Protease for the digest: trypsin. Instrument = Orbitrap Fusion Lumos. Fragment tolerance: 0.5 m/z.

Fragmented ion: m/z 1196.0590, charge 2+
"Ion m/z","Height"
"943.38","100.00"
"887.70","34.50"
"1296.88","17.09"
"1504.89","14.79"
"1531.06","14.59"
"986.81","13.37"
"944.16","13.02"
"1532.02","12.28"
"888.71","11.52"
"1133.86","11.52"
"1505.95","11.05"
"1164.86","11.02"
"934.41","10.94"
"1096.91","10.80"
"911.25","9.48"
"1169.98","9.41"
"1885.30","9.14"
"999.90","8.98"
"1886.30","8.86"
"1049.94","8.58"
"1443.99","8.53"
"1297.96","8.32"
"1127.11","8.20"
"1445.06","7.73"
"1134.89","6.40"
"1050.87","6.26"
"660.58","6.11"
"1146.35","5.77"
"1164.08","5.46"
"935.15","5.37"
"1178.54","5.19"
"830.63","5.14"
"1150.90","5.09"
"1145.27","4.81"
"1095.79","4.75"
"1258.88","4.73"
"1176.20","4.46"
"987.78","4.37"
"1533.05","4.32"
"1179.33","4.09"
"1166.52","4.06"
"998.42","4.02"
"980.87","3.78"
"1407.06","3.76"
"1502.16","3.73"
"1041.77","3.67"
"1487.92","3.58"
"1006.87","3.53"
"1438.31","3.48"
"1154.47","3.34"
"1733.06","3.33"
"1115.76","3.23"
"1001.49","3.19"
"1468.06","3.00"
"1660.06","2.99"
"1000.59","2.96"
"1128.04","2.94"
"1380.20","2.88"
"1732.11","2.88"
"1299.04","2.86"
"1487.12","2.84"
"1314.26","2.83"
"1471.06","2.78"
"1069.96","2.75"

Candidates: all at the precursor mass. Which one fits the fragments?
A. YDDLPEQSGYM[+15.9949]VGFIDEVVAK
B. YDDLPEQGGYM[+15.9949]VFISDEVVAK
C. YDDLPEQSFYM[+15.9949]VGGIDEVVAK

Option C. How many b and y ions does each candidate match? 7 for A, 7 for B and 15 for C.

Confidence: high
Explained peaks: 660.58 -> y6, 830.63 -> y8 +GI, 887.70 -> y9 +G, 986.81 -> y10 +V, 1133.86 -> y11 +M[+15.9949], 1296.88 -> y12 +Y, 1443.99 -> y13 +F, 1531.06 -> y14 +S, 1885.30 -> y17 +PEQ, 943.38 -> y17^2, 999.90 -> y18^2 +L, 1095.79 -> b9, 1258.88 -> b10 +Y, 1504.89 -> b12 +M[+15.9949]V, 1732.11 -> b15 +GGI, 1115.76 -> y11-H2O, 934.41 -> y17-H2O^2, 1487.92 -> b12-NH3, 888.71 -> y9 13C, 987.78 -> y10 13C, 1134.89 -> y11 13C, 1297.96 -> y12 13C, 1445.06 -> y13 13C, 1505.95 -> b12 13C, 1532.02 -> y14 13C, 1733.06 -> b15 13C, 1886.30 -> y17 13C